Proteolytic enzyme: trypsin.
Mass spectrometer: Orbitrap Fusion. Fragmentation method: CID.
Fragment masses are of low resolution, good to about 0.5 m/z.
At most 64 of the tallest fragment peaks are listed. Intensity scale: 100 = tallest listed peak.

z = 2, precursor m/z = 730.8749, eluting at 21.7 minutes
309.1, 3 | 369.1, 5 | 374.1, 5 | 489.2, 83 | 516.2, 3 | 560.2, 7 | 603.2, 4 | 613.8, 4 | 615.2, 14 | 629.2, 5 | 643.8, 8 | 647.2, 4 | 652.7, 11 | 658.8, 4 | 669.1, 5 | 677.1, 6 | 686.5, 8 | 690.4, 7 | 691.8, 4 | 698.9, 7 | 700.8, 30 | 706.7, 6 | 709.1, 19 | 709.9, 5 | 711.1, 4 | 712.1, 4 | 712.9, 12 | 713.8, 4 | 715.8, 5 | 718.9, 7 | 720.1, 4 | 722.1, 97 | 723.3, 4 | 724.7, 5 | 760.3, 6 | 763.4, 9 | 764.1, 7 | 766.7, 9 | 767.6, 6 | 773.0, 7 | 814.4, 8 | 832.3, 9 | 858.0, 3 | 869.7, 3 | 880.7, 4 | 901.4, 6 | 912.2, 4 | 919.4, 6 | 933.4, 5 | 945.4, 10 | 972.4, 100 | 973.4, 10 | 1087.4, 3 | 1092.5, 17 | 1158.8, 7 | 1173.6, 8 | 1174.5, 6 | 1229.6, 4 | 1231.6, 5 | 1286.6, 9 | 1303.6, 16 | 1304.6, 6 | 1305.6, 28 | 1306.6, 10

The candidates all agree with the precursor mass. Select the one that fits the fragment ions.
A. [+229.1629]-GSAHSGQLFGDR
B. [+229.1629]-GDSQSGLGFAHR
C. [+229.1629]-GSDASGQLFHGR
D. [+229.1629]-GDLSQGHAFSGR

[+229.1629]-GSDASGQLFHGR, listed as C.

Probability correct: 0.99
Annotated peaks:
369.1	y3
374.1	b2
489.2	b3
516.2	y4
560.2	b4
615.2	b10 2+
643.8	b11 2+
647.2	b5
722.1	p-H2O 2+
814.4	y7
832.3	b7
901.4	y8
945.4	b8
972.4	y9
973.4	y9 isotope
1087.4	y10
1092.5	b9
1229.6	b10
1286.6	b11